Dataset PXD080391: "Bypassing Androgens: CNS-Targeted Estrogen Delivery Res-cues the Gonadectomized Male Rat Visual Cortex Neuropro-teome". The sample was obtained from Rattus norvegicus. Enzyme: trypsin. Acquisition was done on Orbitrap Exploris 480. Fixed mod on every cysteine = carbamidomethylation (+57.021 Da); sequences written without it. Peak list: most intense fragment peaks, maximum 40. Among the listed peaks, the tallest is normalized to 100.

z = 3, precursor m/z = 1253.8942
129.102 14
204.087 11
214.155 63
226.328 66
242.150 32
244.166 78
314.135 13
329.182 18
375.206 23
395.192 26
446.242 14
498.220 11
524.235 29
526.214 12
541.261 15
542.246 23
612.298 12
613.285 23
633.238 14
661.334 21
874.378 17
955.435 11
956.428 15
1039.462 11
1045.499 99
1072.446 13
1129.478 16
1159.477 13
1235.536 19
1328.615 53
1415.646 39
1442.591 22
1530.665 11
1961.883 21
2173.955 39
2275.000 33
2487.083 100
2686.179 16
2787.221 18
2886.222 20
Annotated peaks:
244.166 y2
375.206 y3
446.242 y4
661.334 y6
1045.499 y10
1328.615 y13
1415.646 y14
1530.665 y15
1961.883 y19
2173.955 y21
2275.000 y22
2487.083 y24
2686.179 y26
2787.221 y27
242.150 b2
329.182 b3
874.378 b8
129.102 y1-H2O
1235.536 y24-NH3++
541.261 b5-H2O
542.246 b5-NH3
612.298 b6-H2O
613.285 b6-NH3
955.435 b9-H2O
956.428 b9-NH3
214.155 a2
314.135 int PDT
526.214 int PDTPD
Matches:
1. QLSTEAEDVTAQPDTPDSTDKDSPGEPSAESQAMPK, probability 90%
Modifications: none; Monoisotopic mass: 3758.6589 Da; Matched intensity: 77%; Bond coverage: 17 of 35; Observed mass: 3758.661 Da